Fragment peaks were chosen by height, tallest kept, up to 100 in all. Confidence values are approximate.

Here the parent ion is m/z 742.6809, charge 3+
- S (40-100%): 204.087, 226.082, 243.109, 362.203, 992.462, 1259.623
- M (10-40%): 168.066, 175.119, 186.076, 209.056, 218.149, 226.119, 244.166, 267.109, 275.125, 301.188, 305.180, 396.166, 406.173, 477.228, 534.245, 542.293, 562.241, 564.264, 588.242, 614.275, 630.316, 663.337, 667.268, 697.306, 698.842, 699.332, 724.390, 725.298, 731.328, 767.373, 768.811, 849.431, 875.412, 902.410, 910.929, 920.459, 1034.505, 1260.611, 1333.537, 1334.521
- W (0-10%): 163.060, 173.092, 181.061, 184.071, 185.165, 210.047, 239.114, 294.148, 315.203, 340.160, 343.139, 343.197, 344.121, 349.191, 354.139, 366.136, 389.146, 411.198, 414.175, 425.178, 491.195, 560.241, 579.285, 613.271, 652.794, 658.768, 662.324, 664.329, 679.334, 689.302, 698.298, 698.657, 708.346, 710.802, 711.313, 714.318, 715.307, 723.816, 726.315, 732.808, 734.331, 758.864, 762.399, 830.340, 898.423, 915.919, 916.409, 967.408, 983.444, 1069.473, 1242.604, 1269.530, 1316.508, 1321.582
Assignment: NQYASEHHPQNASVVSN(deam)GSAK 0.99
Formula: C92H140N30O35
Theoretical neutral mass: 2225.0097 Da
Protein match: G domain-containing protein (C18B2.5, H2KYV3)
Position in protein: 162-182
Organism: Caenorhabditis elegans
Precursor neutral mass: 2225.021 Da
Assignments: 173.092 (y4-NH3²⁺); 218.149 (y2); 226.082 (b2-NH3); 226.119 (int(PQ)); 239.114 (int(EH-CO)); 243.109 (b2); 267.109 (int(EH)); 275.125 (int(HH)); 305.180 (y3); 340.160 (int(PQN)); 354.139 (int(SEH)); 362.203 (y4); 389.146 (b3-NH3); 406.173 (b3); 411.198 (int(PQNA)); 425.178 (int(ASEH)); 477.228 (y5); 491.195 (int(SEHH)); 564.264 (y6); 588.242 (b10-NH3²⁺); 630.316 (y13²⁺); 663.337 (y7); 689.302 (b12²⁺); 698.842 (y14²⁺); 723.816 (b13-H2O²⁺); 732.808 (b13²⁺); 758.864 (y15-NH3²⁺); 762.399 (y8); 767.373 (y15²⁺); 830.340 (b7); 849.431 (y9); 875.412 (b16²⁺); 902.410 (y18-NH3²⁺); 910.929 (y18²⁺); 920.459 (y10); 967.408 (b8); 983.444 (y19-H2O²⁺); 992.462 (y19²⁺); 1034.505 (y11); 1242.604 (y13-NH3); 1259.623 (y13)

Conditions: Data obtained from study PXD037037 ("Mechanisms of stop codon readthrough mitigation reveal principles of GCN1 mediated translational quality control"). The study covers Caenorhabditis elegans and Homo sapiens. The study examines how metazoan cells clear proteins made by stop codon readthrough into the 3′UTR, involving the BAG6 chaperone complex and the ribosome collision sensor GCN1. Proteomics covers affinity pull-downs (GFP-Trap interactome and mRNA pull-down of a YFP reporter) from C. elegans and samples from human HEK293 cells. The digest was prepared with trypsin. MS2 spectra: HCD, acquired on Q Exactive HF.